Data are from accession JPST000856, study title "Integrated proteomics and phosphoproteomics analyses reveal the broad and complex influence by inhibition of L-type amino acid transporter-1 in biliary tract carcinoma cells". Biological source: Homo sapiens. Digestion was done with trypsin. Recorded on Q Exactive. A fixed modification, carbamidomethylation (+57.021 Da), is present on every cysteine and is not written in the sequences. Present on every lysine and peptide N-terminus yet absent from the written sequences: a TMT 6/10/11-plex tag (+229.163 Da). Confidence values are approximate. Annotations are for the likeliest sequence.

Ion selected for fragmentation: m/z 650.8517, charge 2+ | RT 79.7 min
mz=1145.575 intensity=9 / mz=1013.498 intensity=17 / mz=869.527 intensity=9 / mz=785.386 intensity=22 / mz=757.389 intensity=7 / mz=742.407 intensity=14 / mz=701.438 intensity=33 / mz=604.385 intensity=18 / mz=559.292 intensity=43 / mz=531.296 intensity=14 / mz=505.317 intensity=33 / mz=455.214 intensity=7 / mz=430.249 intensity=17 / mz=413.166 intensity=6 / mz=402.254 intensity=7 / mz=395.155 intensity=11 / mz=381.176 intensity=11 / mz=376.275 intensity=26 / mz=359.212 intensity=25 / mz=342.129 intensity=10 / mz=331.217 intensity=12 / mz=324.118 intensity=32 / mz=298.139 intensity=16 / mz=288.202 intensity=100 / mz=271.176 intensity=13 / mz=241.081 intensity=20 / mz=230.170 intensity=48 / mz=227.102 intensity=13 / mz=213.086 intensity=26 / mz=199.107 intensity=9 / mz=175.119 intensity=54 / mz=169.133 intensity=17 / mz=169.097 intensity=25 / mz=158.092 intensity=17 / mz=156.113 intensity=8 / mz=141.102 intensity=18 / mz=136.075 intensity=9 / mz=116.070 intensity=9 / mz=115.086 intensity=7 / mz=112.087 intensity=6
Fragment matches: 112.087 [immonium R-NH3], 158.092 [y1-NH3], 175.119 [y1], 199.107 [EP-CO internal], 227.102 [EP internal], 230.170 [intact tag], 271.176 [y2-NH3], 288.202 [y2], 298.139 [AEP internal], 331.217 [a1], 359.212 [b1], 402.254 [a2], 430.249 [b2], 455.214 [PELD internal], 531.296 [a3], 559.292 [b3], 742.407 [y6], 757.389 [a5], 785.386 [b5], 1013.498 [b7]
Hits:
  Q[+0.9840]AEPELDLR, near certain
PTMs: deamidation on Q1; Chemical formula: C53[13C]4H94N13[15N]O20; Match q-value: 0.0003; Protein match: Calpastatin (CAST, P20810); Taxon: Homo sapiens